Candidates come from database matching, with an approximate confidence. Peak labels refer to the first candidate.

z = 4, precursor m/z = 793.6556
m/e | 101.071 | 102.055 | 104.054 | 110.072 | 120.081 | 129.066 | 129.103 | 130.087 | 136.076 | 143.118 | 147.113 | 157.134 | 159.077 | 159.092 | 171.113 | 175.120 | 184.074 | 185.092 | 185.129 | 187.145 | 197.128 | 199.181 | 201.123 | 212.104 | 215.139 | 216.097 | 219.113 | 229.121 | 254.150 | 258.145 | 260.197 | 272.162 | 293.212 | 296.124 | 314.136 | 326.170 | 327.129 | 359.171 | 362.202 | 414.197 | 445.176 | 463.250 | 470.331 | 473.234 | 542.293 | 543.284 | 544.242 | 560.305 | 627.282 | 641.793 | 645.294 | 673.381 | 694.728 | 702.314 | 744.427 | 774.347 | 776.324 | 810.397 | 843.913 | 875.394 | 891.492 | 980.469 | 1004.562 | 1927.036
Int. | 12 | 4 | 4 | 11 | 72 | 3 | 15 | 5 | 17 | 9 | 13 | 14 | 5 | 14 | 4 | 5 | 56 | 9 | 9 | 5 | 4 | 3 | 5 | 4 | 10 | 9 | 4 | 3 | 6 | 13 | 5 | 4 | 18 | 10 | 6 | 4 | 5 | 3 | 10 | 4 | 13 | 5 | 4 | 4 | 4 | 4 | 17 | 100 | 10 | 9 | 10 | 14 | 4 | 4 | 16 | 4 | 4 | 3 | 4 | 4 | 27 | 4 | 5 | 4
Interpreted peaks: 147.113 -> y1, 362.202 -> y3, 463.250 -> y4, 560.305 -> y5, 673.381 -> y6, 744.427 -> y7, 891.492 -> y8, 1004.562 -> y9, 258.145 -> b3, 702.314 -> b7, 129.103 -> y1-H2O, 130.087 -> y1-NH3, 542.293 -> y5-H2O, 543.284 -> y5-NH3, 129.066 -> internal AG, 143.118 -> internal GI-CO, 157.134 -> internal AI-CO, 159.077 -> internal AS, 171.113 -> internal GI, 185.092 -> internal PS, 185.129 -> internal AI, 201.123 -> internal VT, 216.097 -> internal SQ, 219.113 -> internal FA, 254.150 -> internal SAI-H2O, 272.162 -> internal SAI, 296.124 -> internal PSE-H2O, 314.136 -> internal PSE, 414.197 -> internal PTSQ, 445.176 -> internal PSEM, 544.242 -> internal PSEMV, 645.294 -> internal PSEMVT, 101.071 -> immonium Q, 102.055 -> immonium E, 104.054 -> immonium M, 120.081 -> immonium F
Putative peptide: SGIPSEMVTFTAGNFASAIASQLFAIPTSQK (confidence 0.90)
Mods: none
Formula: C142H223N35O45S
Calculated monoisotopic mass: 3170.5958 Da
Mass error: -0.8 ppm
Share of listed intensity explained: 68%
Backbone bonds with an ion: 10 of 30
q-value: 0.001
Measured neutral mass: 3170.593 Da

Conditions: Biological source: Neurospora crassa. Experimental condition: strain: FGSC 2489; genotype: wild type; medium: Vogel's salts, pre-grown on 2% sucrose; treatment: D-galacturonic acid + L-rhamnose; dose: 1 mM each; time: 2 minute. Digestion of the proteins employed trypsin. Instrument = Q Exactive.